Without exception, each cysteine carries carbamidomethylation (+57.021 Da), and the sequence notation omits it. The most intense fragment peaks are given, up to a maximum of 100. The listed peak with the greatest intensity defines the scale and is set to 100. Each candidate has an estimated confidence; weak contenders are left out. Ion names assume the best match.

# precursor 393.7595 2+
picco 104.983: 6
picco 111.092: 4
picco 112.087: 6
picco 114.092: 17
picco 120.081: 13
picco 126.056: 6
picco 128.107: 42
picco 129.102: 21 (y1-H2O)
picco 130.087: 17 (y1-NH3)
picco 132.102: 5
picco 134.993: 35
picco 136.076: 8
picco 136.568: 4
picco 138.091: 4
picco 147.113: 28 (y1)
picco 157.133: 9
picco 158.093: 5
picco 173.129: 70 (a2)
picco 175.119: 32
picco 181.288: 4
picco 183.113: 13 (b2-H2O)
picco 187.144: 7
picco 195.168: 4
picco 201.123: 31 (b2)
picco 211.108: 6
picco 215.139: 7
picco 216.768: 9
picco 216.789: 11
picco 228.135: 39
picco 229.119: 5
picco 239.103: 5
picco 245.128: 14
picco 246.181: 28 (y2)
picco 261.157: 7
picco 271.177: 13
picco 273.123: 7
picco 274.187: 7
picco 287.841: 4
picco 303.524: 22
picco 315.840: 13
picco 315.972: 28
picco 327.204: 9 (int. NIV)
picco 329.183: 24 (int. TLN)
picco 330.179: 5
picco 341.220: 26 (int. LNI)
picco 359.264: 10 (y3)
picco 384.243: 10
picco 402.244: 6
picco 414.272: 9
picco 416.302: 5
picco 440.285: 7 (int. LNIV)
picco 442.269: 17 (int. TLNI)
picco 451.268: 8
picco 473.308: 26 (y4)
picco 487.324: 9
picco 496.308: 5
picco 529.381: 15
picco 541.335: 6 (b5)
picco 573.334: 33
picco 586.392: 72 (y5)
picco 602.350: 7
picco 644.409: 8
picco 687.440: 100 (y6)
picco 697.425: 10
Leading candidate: VTLNIVK
ID confidence: fairly high
Next best: VTINLVK (very low)
Mass alone cannot separate the I and L versions.
Modifications: none
Monoisotopic mass: 785.5011 Da
Backbone bonds with an ion: 6 of 6

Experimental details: Derived from Cohnella sp. Sample conditions: strain: 56 VKM B-36720; genome: JAZDQE000000000; material: culture supernatant (secretome); extract: in-gel tryptic digest. Digestion was done with trypsin. Data were collected with HCD fragmentation on Q Exactive HF.